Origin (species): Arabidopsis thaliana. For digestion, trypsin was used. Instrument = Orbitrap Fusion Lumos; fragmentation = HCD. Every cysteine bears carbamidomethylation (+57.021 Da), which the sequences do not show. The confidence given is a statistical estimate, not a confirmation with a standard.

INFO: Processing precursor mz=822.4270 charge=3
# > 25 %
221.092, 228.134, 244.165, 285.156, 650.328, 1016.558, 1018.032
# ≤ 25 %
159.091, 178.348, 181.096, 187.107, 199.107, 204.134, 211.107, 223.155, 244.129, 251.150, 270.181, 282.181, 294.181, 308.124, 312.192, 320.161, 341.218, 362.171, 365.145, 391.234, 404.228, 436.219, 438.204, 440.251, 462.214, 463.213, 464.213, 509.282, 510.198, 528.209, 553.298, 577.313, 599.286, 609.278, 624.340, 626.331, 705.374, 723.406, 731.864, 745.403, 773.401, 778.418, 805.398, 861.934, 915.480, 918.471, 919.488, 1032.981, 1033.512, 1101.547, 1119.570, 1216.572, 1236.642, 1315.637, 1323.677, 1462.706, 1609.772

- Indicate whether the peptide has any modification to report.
  Negative.

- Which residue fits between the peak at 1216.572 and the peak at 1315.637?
  The gap equals 99.065 and corresponds to valine (V), which has a residue mass of 99.068.

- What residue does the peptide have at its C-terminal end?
  Residue: arginine (R).

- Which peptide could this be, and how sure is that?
  VQGFPTLLFFVDGEHKPYTGGR
Reliability: 99%
Runners-up: -

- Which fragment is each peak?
  650.328 -> y6, 778.418 -> y7, 915.480 -> y8, 1101.547 -> y10, 1216.572 -> y11, 1315.637 -> y12, 1462.706 -> y13, 731.864 -> y13^2, 1609.772 -> y14, 805.398 -> y14^2, 861.934 -> y15^2, 918.471 -> y16^2, 1119.570 -> y20^2, 228.134 -> b2, 285.156 -> b3, 211.107 -> b2-17, 294.181 -> int. PTL-18, 312.192 -> int. PTL, 362.171 -> int. FVD
Likely co-fragmented peptide: YGVSGYPTIQWFPK, 2+, precursor 821.92. Ions: 221.092 -> b2, 244.165 -> y2, 320.161 -> b3, 391.234 -> y3, 464.213 -> b5, 577.313 -> y4, 705.374 -> y5, 1016.558 -> y8, 1236.642 -> y10, 1323.677 -> y11